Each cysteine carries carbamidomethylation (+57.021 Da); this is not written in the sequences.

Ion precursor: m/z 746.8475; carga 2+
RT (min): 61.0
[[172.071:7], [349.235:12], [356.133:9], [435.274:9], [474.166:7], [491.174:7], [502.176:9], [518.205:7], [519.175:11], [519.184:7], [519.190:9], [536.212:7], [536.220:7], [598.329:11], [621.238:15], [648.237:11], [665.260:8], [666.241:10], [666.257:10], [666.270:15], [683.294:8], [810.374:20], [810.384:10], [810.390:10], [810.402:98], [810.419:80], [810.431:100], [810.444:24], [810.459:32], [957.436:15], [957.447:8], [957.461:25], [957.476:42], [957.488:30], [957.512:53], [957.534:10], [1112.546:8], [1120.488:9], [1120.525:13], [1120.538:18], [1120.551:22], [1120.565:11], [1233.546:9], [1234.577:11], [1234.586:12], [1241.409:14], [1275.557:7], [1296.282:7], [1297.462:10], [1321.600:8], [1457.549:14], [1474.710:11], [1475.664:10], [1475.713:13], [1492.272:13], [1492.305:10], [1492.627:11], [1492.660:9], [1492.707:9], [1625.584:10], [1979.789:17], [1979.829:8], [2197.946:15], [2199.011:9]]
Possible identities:
* GNSNYFPDYFIR - 99%
Calculated monoisotopic mass: 1491.6783 Da | Share of listed intensity explained: 19% | Bond coverage: 7 of 11 | Measured neutral mass: 1491.680 Da
Peak identities: 810.419 y6 | 957.488 y7 | 1120.551 y8 | 1234.586 y9 | 598.329 y4 | 666.257 b6-17 | 435.274 y3 | 518.205 b5-18 | 536.212 b5 | 172.071 b2 | 519.184 b5-17

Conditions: Peptides were generated by digestion with trypsin. Acquisition was done on TripleTOF 6600.